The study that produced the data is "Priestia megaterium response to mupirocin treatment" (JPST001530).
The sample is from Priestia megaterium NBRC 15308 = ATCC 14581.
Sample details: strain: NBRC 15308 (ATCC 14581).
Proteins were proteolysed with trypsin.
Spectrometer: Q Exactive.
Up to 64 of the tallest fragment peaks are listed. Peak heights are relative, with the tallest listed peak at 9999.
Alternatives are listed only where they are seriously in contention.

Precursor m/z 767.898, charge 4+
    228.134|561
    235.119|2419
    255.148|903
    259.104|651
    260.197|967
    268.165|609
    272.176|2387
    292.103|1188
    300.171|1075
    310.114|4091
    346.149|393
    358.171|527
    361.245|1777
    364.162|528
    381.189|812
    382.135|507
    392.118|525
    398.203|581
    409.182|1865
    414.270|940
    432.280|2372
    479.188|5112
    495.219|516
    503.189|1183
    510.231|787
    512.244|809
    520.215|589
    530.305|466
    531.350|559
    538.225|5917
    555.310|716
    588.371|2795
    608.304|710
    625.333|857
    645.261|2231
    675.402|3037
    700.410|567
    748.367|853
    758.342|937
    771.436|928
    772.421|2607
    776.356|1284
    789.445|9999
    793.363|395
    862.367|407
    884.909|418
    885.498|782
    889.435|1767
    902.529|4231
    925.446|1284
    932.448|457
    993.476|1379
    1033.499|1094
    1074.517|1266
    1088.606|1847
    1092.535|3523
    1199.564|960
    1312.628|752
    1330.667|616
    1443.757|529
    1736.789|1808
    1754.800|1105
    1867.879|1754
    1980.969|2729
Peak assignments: 789.445 (y8) | 538.225 (b5) | 479.188 (int. PHED) | 902.529 (y9) | 310.114 (b3) | 1092.535 (b11) | 675.402 (y7) | 588.371 (y6) | 1980.969 (b19) | 772.421 (y8-17) | 235.119 (int. PH) | 272.176 (int. LW-28) | 432.280 (y4) | 409.182 (b4) | 1088.606 (y10) | 1736.789 (b17-18) | 361.245 (y3) | 1867.879 (b18) | 925.446 (b18-18(2+)) | 1074.517 (b11-18) | 292.103 (b3-18) | 1754.800 (b17) | 300.171 (int. LW) | 260.197 (y2) | 414.270 (y4-18) | 771.436 (y8-18) | 381.189 (a4) | 510.231 (a5) | 885.498 (y9-17) | 555.310 (int. PSASLV) | 259.104 (int. NSG) | 520.215 (b5-18) | 228.134 (int. IN) | 531.350 (y5) | 364.162 (int. PHE) | 358.171 (int. NSGV) | 382.135 (int. HED) | 862.367 (b9-18) | 346.149 (int. PHE-18)
Likeliest peptide: GHDVEPSASLVPHEDPSLLWINSGVATLK (confidence 0.99)
Calculated monoisotopic mass: 3067.5615 Da
Intensity explained: 78%
Backbone bonds with an ion: 15 of 28
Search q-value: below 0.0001
Protein match: Alanine--tRNA ligase (alaS, A0A0B6ATM3)
Location: 21-49